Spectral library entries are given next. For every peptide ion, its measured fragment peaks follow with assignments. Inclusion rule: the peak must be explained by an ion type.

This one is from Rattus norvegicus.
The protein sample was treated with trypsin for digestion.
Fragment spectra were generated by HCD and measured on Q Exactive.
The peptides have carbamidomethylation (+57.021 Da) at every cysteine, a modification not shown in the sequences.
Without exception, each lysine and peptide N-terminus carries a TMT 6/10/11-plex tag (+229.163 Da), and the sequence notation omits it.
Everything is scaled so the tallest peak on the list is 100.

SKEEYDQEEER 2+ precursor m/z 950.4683
158.092 / 9 (y_1-NH3)
175.119 / 61 (y_1)
230.170 / 63 (intact tag)
304.161 / 56 (y_2)
433.203 / 13 (y_3)
605.819 / 65 (b_6^2)
669.848 / 12 (b_7^2)
672.294 / 20 (y_5-H2O)
673.278 / 19 (y_5-NH3)
690.303 / 100 (y_5)
803.498 / 12 (b_3)
1210.629 / 68 (b_6)
Confidence: secure, 99%

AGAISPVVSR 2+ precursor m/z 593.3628
112.087 / 13 (R-NH3 immonium)
158.092 / 27 (y_1-NH3)
169.133 / 16 (internal PV-CO)
175.119 / 99 (y_1)
197.128 / 15 (internal PV)
230.170 / 100 (intact tag)
245.124 / 24 (y_2-NH3)
273.212 / 26 (a_1)
301.208 / 22 (b_1)
344.193 / 13 (y_3-NH3)
358.228 / 15 (b_2)
401.272 / 15 (a_3)
429.266 / 45 (b_3)
542.350 / 46 (b_4)
557.340 / 17 (y_5)
584.356 / 23 (parent-H2O^2)
611.370 / 40 (b_5-H2O)
629.381 / 76 (b_5)
644.373 / 15 (y_6)
797.507 / 17 (a_7)
825.503 / 54 (b_7)
885.515 / 36 (y_9)
Confidence: secure, 99%

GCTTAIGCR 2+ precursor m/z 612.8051
133.043 / 9 (C(cam) immonium)
158.092 / 12 (y_1-NH3)
175.119 / 37 (y_1)
218.059 / 16 (internal GC)
230.170 / 34 (intact tag)
287.191 / 11 (b_1)
318.122 / 16 (y_2-NH3)
375.144 / 28 (y_3-NH3)
392.170 / 12 (y_3)
419.227 / 8 (a_2)
447.221 / 12 (b_2)
488.228 / 9 (y_4-NH3)
548.268 / 13 (b_3)
576.291 / 11 (y_5)
603.799 / 9 (parent-H2O^2)
631.305 / 10 (b_4-H2O)
649.317 / 40 (b_4)
677.339 / 14 (y_6)
692.359 / 22 (a_5)
720.354 / 100 (b_5)
778.387 / 13 (y_7)
805.443 / 9 (a_6)
833.437 / 34 (b_6)
890.459 / 24 (b_7)
938.418 / 13 (y_8)
Confidence: secure, 99%

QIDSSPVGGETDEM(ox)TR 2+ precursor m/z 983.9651
175.119 / 34 (y_1)
230.170 / 77 (intact tag)
259.140 / 16 (y_2-NH3)
276.166 / 11 (y_2)
330.233 / 46 (a_1)
358.228 / 91 (b_1)
359.203 / 15 (y_3-CH4SO)
471.313 / 14 (b_2)
488.245 / 62 (y_4-CH4SO)
586.338 / 90 (b_3)
673.371 / 38 (b_4)
732.404 / 14 (a_5)
760.401 / 42 (b_5)
951.964 / 100 (parent-CH4SO^2)
956.526 / 11 (b_7)
1143.527 / 51 (y_11-CH4SO)
1230.550 / 19 (y_12-CH4SO)
1317.597 / 63 (y_13-CH4SO)
1415.678 / 15 (b_12)
Confidence: secure, 99%